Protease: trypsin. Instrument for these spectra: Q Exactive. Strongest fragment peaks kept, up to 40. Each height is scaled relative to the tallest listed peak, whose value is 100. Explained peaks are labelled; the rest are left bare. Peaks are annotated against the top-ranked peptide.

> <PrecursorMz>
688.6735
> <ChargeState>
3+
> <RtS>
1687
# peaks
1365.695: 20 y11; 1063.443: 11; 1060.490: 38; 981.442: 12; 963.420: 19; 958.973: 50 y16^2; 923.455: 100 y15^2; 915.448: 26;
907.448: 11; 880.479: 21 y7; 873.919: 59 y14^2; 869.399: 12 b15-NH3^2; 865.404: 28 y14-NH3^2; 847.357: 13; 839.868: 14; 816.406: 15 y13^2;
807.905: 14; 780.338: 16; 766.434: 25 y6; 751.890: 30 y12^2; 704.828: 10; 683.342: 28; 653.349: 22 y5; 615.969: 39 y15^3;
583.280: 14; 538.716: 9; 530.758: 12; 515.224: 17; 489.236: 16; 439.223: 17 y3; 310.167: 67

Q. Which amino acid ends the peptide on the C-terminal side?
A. Lysine (K).

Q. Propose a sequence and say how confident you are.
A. FAVDEHNKNENLTLEYK, secure, 99%